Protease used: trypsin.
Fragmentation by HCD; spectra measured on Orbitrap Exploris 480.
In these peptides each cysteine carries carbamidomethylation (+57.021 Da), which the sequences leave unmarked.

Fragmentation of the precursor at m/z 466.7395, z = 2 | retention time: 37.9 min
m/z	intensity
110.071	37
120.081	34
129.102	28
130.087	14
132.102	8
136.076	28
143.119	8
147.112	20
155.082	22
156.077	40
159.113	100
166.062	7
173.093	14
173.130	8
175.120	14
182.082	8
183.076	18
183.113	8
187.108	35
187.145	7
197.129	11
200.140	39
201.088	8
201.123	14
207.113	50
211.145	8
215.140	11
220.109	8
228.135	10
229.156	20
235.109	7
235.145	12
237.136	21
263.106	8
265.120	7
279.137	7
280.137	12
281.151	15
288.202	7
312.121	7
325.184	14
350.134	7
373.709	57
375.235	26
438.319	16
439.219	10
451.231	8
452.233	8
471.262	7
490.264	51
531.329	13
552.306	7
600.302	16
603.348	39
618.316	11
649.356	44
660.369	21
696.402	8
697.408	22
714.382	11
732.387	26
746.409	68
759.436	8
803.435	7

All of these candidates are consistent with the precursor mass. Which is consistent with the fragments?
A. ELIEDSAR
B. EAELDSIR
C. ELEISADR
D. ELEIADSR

It is B, EAELDSIR.

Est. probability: 0.99
Marked peaks:
173.093,a2+
175.120,y1+
183.076,b2-H2O+
201.088,b2+
288.202,y2+
312.121,b3-H2O+
375.235,y3+
490.264,y4+
603.348,y5+
714.382,y6-H2O+
732.387,y6+
803.435,y7+